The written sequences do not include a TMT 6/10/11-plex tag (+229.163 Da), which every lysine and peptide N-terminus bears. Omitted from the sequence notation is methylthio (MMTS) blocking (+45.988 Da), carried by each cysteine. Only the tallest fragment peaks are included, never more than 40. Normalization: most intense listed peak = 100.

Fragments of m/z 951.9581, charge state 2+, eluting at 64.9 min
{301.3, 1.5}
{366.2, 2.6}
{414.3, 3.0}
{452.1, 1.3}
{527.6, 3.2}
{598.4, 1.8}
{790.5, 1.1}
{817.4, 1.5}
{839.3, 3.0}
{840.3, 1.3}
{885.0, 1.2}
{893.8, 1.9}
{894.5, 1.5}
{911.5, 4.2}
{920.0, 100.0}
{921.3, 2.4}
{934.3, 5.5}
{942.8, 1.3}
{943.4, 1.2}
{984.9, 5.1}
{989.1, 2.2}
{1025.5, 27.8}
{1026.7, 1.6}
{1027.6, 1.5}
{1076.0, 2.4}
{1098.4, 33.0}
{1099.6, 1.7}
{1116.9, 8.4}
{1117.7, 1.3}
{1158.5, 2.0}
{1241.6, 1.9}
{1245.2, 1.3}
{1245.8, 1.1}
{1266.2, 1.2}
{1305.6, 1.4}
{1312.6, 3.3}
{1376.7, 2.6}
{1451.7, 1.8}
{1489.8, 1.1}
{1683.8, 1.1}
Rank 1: ALLAM[Oxidation]YTNQAEQCR (90%)
Mods: oxidation on M5; Share of listed intensity explained: 4%; Bonds covered: 2 of 13; Species: Homo sapiens; Neutral mass: 1901.902 Da
Annotation: y11+ = 1376.7, b2+ = 414.3, b3+ = 527.6

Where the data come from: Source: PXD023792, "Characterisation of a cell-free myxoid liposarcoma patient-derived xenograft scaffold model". Sample origin: Homo sapiens. Experimental condition: material: decellularised tumour scaffold; clinical group: myxoid liposarcoma. Protease for the digest: trypsin. Instrument: Orbitrap Fusion; fragmentation: CID. MS2 resolution: low (0.5 m/z tolerance).